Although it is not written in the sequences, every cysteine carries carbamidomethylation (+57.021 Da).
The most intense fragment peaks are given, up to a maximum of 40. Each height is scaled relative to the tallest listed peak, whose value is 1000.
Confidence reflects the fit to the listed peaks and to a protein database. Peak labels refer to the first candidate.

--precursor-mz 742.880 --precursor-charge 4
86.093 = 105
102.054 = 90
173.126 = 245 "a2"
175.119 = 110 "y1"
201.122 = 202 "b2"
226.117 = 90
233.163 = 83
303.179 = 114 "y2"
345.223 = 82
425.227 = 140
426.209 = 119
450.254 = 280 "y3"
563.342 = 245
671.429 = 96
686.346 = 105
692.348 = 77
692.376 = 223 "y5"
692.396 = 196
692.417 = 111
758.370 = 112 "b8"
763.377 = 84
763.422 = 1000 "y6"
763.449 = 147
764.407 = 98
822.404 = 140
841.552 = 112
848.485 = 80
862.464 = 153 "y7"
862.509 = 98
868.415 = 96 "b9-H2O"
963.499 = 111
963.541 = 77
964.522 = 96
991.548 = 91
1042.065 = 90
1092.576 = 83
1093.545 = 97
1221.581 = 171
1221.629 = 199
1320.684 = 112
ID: SLSSSPQAQPPRPAELSDEEVAELFQR, 0.90
Modified residues: none; Chemical formula: C127H202N36O46; Theoretical neutral mass: 2967.4574 Da; Explained intensity: 43%; Bonds covered: 8 of 26; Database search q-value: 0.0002; Protein's organism: Homo sapiens; Residues the ladder does not order: S1-L2, S3-A8, Q9-E20, E23-L24

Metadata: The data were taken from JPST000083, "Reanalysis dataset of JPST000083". Taxon: Homo sapiens. Sample conditions: strain: 414C2 induced pluripotent stem cell line; material: cells. Digestion enzyme: trypsin. The peptides were measured on TripleTOF 5600.